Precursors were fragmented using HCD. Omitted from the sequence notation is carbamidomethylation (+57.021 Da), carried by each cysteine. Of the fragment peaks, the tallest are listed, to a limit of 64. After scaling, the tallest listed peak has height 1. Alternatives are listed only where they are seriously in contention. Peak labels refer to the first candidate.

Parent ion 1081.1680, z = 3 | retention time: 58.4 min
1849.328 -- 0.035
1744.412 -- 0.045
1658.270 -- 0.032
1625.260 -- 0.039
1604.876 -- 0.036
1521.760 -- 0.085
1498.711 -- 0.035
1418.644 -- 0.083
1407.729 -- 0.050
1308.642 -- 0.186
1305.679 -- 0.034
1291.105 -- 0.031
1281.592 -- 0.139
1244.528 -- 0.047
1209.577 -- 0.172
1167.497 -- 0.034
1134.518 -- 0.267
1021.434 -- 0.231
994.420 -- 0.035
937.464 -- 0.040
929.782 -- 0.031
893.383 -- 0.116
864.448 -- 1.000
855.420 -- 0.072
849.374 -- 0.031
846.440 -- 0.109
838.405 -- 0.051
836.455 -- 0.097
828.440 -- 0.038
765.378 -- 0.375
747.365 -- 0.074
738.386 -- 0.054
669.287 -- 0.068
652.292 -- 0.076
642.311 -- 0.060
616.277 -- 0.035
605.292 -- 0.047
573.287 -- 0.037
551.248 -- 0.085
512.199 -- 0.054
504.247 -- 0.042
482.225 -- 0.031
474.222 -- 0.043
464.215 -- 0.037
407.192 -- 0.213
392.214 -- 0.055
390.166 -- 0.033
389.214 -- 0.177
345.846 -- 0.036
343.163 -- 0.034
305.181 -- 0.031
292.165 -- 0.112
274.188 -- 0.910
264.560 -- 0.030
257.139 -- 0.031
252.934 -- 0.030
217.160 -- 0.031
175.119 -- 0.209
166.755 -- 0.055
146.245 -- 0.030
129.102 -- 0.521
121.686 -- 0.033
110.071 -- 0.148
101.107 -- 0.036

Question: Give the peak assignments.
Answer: 101.107 = a1, 110.071 = imm(H), 175.119 = y1, 274.188 = y2, 292.165 = b2, 389.214 = y3, 390.166 = b3-NH3, 407.192 = b3, 464.215 = b4, 504.247 = y4, 551.248 = b5, 605.292 = y5, 652.292 = b6, 747.365 = b7-H2O, 765.378 = b7, 836.455 = a8, 846.440 = b8-H2O, 864.448 = b8, 893.383 = y7, 1021.434 = y8, 1134.518 = y9, 1281.592 = y10, 1418.644 = y11

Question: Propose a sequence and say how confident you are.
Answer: KYDGSTIVPGEQGAEYQHFIQQCTDDVR (prob. 99%)

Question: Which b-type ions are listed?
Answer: b2, b3, b4, b5, b6, b7 and b8.

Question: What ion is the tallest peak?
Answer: You are looking at b8 at m/z 864.448, which corresponds to the first 8 residues (KYDGSTIV), charge 1+.